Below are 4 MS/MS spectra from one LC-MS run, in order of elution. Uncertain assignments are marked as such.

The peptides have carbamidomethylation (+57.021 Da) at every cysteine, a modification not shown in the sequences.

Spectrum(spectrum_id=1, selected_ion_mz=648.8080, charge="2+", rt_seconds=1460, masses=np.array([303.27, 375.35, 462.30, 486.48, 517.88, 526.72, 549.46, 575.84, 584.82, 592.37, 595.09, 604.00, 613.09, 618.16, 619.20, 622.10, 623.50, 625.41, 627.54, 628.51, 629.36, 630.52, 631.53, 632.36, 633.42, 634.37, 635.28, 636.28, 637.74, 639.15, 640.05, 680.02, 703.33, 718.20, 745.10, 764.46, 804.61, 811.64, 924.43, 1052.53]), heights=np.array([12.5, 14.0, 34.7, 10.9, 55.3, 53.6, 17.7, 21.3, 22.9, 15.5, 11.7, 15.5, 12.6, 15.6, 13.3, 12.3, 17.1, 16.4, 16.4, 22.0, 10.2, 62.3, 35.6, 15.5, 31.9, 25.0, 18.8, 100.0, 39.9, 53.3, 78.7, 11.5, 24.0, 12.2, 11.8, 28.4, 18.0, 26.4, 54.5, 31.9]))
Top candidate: IMQCQSSSSIR - 99%
Bonds covered: 8 of 10
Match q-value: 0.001
Annotated peaks: {"y3": 375.35, "y4": 462.30, "y9^2": 526.72, "y5": 549.46, "y10^2": 592.37, "y6": 636.28, "p-H2O^2": 640.05, "y7": 764.46, "y8": 924.43, "y9": 1052.53}

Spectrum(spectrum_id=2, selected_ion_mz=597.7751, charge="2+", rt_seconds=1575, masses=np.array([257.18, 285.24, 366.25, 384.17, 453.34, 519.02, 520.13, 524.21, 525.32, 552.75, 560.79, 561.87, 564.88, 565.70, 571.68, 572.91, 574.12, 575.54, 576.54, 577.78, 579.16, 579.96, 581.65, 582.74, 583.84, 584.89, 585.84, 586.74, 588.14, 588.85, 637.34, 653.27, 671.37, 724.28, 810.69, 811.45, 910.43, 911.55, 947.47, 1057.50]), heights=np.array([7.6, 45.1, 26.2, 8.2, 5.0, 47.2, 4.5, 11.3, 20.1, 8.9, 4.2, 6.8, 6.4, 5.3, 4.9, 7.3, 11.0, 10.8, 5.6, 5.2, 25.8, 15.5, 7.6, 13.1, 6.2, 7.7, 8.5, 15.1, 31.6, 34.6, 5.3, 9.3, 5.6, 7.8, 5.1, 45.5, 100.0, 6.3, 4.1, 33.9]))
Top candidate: HFVSSICCGK - 99%
Bonds covered: 6 of 9
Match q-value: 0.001
Annotated peaks: {"a2": 257.18, "b2": 285.24, "b3-H2O": 366.25, "b3": 384.17, "b4-H2O": 453.34, "y4": 524.21, "p-H2O^2": 588.85, "y5": 637.34, "b6-H2O": 653.27, "b6": 671.37, "y6": 724.28, "y7": 811.45, "y8": 910.43, "y8 iso1": 911.55, "y9": 1057.50}

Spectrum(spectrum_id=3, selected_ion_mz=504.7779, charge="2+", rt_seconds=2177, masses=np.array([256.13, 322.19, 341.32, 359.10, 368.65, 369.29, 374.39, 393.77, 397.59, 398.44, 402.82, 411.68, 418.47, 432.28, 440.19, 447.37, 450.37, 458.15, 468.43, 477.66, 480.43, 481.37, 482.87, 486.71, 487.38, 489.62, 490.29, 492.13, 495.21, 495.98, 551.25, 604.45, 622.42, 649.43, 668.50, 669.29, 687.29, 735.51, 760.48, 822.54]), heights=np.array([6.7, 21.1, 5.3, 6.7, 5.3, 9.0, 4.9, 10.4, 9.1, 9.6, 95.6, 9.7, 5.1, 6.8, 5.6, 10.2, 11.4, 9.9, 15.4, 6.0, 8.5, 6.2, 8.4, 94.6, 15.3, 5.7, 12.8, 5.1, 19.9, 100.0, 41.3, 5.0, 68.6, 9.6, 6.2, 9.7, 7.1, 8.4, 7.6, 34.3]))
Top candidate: VSSIATQFR - 99%
Bonds covered: 6 of 8
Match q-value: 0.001
Annotated peaks: {"b3-H2O": 256.13, "y2": 322.19, "b4-H2O": 369.29, "y3-H2O": 432.28, "b5-H2O": 440.19, "y3": 450.37, "b5": 458.15, "p-H2O^2": 495.98, "y4": 551.25, "y5-H2O": 604.45, "y5": 622.42, "b7-H2O": 669.29, "b7": 687.29, "y6": 735.51, "y7": 822.54}

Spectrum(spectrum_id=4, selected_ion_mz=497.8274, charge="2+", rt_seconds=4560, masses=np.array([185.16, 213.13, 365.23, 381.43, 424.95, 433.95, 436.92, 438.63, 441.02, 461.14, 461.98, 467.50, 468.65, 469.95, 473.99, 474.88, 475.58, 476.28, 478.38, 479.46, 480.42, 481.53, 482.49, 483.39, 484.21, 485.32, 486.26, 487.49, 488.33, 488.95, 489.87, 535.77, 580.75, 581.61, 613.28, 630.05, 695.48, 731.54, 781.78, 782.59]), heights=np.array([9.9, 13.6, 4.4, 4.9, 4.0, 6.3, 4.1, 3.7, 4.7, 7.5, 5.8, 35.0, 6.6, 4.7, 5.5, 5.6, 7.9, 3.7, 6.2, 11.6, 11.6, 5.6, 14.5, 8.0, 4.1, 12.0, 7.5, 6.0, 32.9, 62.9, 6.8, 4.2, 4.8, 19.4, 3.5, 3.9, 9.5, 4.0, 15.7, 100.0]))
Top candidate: none found

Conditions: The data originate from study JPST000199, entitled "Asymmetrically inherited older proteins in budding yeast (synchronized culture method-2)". The sample was taken from Saccharomyces cerevisiae. The digest was prepared with trypsin. Instrument for these spectra: LTQ Orbitrap. Fragment masses are of low resolution, good to about 0.5 m/z.